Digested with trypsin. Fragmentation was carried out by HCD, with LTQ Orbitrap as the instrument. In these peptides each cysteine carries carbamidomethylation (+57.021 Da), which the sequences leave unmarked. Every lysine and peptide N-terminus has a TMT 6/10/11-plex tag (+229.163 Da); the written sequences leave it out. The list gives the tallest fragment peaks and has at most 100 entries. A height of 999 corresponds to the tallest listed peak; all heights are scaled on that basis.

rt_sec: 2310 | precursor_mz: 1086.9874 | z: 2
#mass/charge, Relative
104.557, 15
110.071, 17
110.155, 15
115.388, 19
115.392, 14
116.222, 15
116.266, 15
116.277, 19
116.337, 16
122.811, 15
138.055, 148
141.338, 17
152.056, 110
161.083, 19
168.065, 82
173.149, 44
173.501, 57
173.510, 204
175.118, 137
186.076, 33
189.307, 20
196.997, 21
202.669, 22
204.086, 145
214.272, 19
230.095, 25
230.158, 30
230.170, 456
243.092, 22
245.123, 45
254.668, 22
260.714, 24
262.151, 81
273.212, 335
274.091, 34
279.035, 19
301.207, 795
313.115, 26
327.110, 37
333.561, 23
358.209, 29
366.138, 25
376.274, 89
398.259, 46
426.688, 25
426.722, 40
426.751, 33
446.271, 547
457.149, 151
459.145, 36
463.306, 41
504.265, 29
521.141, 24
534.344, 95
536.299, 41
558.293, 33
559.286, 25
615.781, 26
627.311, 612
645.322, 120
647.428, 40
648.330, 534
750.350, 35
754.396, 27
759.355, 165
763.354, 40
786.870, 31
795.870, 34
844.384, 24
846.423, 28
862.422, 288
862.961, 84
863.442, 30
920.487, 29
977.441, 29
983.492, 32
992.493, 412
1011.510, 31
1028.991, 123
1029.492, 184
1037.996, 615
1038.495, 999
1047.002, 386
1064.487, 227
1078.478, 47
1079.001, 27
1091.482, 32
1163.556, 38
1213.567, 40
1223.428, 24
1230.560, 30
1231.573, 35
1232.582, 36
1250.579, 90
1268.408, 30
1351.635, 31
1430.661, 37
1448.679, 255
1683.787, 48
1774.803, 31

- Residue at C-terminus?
  Arginine [R].

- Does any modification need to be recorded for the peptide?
  Yes. Mods: phosphorylation on S4.

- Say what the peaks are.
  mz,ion
175.12,y1
230.17,intact tag
245.12,y2-NH3
262.15,y2
273.21,a1
301.21,b1
358.21,y3-NH3
398.26,b2
446.27,y4
558.29,b3
627.31,b4-H3PO4
648.33,y6
759.36,y15-H3PO4++
763.35,y7
862.42,y8
977.44,y9
1011.51,b8-H3PO4
1038.00,p-H3PO4++
1038.50,p-H3PO4++ isotope
1064.49,y10
1078.48,p-NH3++
1091.48,b8-H2O
1163.56,y11
1213.57,b10-H3PO4
1232.58,y12-H2O
1250.58,y12
1351.64,y13
1430.66,y14-H2O
1448.68,y14
1774.80,y17-H3PO4

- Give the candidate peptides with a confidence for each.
  APCS(+79.97)PTSVSDVDSDALSR, confident

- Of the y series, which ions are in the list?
  y1, y2, y4, y6, y7, y8, y9, y10, y11, y12, y13 and y14.

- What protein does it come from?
  Kinase non-catalytic C-lobe domain-containing protein 1 (KNDC1, Q76NI1), residues 1010 to 1027.